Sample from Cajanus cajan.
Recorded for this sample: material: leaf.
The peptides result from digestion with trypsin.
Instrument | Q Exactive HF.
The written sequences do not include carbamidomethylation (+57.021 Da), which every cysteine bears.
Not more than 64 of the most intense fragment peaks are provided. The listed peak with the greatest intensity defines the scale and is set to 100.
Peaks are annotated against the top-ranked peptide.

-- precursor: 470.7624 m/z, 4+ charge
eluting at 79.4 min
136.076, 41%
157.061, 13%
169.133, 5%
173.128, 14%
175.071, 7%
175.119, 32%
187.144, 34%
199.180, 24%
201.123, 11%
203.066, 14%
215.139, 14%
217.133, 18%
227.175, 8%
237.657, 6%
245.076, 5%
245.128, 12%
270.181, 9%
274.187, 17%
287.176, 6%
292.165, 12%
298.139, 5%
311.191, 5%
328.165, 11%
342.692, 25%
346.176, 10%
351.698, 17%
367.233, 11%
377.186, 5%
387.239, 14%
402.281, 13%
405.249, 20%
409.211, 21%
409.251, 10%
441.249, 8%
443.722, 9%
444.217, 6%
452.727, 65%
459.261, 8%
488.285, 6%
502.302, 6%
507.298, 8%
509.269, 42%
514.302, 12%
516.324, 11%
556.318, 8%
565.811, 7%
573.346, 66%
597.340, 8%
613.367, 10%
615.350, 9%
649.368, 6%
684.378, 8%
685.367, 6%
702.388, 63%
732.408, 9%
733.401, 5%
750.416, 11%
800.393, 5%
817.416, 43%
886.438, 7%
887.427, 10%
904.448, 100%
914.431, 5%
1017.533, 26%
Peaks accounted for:
y8+: 904.448
y5+: 573.346
y8++: 452.727
y6+: 702.388
y7+: 817.416
y9++: 509.269
Y immonium: 136.076
int(TL-CO): 187.144
y1+: 175.119
y9+: 1017.533
y6-H2O++: 342.692
int(LL-CO): 199.180
y7++: 409.211
b3+: 405.249
int(PF-CO): 217.133
y6++: 351.698
y2+: 274.187
int(TL): 215.139
b3-H2O+: 387.239
int(LS-CO): 173.128
int(SD): 203.066
y3+: 402.281
b2+: 292.165
int(PF): 245.128
int(LS): 201.123
y4+: 516.324
int(PFT-H2O): 328.165
b6+: 750.416
y8-NH3+: 887.427
int(PFT): 346.176
b6-H2O+: 732.408
y8-H2O++: 443.722
y5-NH3+: 556.318
y6-H2O+: 684.378
int(LL): 227.175
int(LPFT): 459.261
y8-H2O+: 886.438
int(SD-CO): 175.071
y10++: 565.811
y5++: 287.176
b5+: 649.368
y8-NH3++: 444.217
y6-NH3+: 685.367
b4+: 502.302
y7-NH3+: 800.393
int(DE): 245.076
Putative peptide: YKLPFTLLSDEGNKVR
Confidence: secure
PTMs: none | Molecular formula: C86H138N22O25 | Theoretical neutral mass: 1879.0203 Da | Precursor error: +0.1 ppm | Explained intensity: 87% | From protein: Peroxiredoxin Q, chloroplastic (KK1_004085, A0A151SSQ1) | Residues the ladder does not order: Y1-K2